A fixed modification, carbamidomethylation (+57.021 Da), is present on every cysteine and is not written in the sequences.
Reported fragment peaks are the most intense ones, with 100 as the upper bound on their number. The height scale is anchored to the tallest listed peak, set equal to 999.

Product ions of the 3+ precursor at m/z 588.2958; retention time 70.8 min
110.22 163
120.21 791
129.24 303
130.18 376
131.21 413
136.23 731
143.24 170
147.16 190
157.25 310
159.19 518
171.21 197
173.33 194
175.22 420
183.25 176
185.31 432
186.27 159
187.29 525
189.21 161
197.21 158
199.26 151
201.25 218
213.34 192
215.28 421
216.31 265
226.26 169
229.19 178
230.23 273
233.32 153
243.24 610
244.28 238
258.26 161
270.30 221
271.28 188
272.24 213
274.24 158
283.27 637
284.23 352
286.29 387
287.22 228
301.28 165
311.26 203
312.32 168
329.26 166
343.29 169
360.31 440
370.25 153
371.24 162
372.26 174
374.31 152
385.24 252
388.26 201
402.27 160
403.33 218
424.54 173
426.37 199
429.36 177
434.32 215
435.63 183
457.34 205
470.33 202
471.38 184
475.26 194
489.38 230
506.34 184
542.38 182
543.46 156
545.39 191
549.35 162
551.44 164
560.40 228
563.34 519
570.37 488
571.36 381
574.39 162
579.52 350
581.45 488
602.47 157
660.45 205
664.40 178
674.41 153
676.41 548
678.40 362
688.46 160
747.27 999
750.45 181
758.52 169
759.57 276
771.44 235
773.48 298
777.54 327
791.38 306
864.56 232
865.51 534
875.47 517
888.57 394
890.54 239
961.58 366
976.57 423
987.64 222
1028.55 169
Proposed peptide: SAGATTANITQAIEQMR (99%)
Modified residues: none
Elemental formula: C71H123N23O27S
Matched intensity: 19%
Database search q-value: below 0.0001
Fragment matches: 131.21 (a2); 159.19 (b2); 175.22 (y1); 370.25 (b5-H2O); 374.31 (y6^2); 388.26 (b5); 434.32 (y3); 545.39 (y9^2 or y4-H2O); 560.40 (b7); 563.34 (y4); 602.47 (y10^2); 674.41 (b8); 676.41 (y5); 688.46 (y12^2); 875.47 (y7); 888.57 (b10); 976.57 (y8)

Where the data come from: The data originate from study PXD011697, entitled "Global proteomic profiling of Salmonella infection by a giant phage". Sample source (organism): Salmonella phage SPN3US. Recorded for this sample: material: cells; medium: M9CA medium with glucose. For digestion, trypsin was used. MS/MS acquired on Orbitrap Fusion Lumos. Low-resolution MS/MS; allow 0.5 m/z on fragment masses.